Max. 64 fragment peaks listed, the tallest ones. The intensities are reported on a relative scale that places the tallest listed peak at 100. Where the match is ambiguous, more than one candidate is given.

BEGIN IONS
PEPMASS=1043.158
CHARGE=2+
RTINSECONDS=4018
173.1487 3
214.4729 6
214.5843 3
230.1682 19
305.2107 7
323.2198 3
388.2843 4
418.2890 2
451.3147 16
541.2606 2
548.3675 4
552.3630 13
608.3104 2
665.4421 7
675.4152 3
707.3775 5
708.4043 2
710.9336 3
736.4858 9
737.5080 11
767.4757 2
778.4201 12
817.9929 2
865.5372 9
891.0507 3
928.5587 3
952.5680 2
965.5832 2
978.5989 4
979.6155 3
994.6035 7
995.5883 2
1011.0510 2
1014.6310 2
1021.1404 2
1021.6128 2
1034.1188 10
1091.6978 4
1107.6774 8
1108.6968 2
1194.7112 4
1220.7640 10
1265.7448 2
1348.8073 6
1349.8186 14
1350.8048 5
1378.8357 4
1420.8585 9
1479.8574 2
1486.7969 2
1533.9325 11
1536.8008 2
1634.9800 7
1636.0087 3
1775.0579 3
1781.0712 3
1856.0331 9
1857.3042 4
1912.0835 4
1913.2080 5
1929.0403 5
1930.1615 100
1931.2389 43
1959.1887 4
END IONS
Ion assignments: 305.21 (intact tag) | 451.31 (y1) | 552.36 (y2) | 665.44 (y3) | 675.42 (b6(2+)) | 710.93 (b7(2+)) | 736.49 (y4) | 737.51 (b1) | 767.48 (b8(2+)) | 817.99 (b9(2+)) | 865.54 (y5) | 978.60 (y6) | 994.60 (b3) | 1091.70 (y7) | 1107.68 (b4) | 1220.76 (b5) | 1348.81 (y9) | 1349.82 (b6) | 1420.86 (b7) | 1533.93 (b8) | 1634.98 (b9)
Rank 1: [TMTpro]-K[TMTpro]QELLEALTK[TMTpro] (prob. 90%)
Mods: a TMTpro tag on the N-terminus, a TMTpro tag on K1 and a TMTpro tag on K10
Calculated monoisotopic mass: 2084.3027 Da
Cleavages seen: 8 of 9
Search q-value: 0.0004
Protein's organism: Homo sapiens

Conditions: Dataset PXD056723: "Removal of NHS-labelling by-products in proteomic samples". Species listed for the study: Homo sapiens and Bos taurus. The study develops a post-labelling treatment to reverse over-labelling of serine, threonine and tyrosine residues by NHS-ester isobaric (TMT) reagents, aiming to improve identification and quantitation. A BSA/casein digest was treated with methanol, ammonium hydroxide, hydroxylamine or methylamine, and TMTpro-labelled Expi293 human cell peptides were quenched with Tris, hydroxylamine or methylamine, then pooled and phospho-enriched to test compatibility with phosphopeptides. Sample details: strain: Expi293; material: cell line tryptic peptides; treatment: Tris quench. The protein sample was treated with trypsin for digestion. These are HCD spectra acquired on Orbitrap Ascend.